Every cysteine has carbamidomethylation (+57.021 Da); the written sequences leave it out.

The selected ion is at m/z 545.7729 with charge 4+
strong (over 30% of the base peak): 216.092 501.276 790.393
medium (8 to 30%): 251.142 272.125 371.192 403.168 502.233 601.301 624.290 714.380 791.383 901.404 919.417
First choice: MVDGVVLVVDAYEGTMPQTR
Posterior probability: 90%
Elemental formula: C94H154N24O31S2; Monoisotopic mass: 2179.0653 Da; Precursor error: -1.3 ppm; Share of listed intensity explained: 73%; Cleavages seen: 7 of 19; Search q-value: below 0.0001; Protein: Large ribosomal subunit assembly factor BipA (typA, A0AAX1JZJ9); Residues: 94-113; Taxon: Streptococcus mutans
Peak labels:
251.14	y4^2
272.13	internal VDG
371.19	internal VDGV
403.17	b4
501.28	y4
502.23	b5
601.30	b6
714.38	b7
790.39	y7
901.40	y8-H2O
919.42	y8

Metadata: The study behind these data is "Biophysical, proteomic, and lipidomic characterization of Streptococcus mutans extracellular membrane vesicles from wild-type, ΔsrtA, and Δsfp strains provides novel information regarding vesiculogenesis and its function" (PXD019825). Material from Streptococcus mutans serotype C was analysed. Recorded for this sample: material: cytoplasmic membrane; medium: Terleckyj defined medium; genotype: srtA deletion. Proteins were subjected to digestion with trypsin. MS instrument: Q Exactive HF.